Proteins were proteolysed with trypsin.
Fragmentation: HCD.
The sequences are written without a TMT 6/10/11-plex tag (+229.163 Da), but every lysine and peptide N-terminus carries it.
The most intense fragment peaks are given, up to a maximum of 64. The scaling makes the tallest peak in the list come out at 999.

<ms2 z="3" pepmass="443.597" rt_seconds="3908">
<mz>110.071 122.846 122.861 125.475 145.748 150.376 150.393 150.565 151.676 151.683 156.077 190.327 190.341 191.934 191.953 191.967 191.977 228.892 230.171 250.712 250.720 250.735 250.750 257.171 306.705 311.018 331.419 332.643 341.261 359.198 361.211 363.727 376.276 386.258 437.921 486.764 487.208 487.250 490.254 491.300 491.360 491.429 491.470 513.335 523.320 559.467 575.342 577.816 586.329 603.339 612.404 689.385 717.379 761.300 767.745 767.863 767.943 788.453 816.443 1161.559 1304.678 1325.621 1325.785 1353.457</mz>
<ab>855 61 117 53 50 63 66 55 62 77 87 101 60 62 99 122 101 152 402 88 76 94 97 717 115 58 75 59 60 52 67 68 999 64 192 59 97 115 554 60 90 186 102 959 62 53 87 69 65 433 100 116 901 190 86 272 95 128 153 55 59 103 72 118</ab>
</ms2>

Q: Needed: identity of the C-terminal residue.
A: Lysine [K].

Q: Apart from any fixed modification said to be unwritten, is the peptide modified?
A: No modifications to list.

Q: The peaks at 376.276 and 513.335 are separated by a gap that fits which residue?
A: The spacing of 137.059 matches histidine (H), whose residue mass is 137.059.

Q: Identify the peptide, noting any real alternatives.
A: MEINVHK (firm)

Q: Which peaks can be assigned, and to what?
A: 376.276 y1; 513.335 y2; 717.379 b4; 110.071 imm. H; 257.171 y2^2; 490.254 b2; 603.339 b3; 230.171 cleaved tag; 437.921 p-17^3; 816.443 b5; 788.453 a5; 689.385 a4; 306.705 y3^2; 612.404 y3; 575.342 a3; 363.727 y4^2; 361.211 b1

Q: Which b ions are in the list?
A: b1, b2, b3, b4 and b5.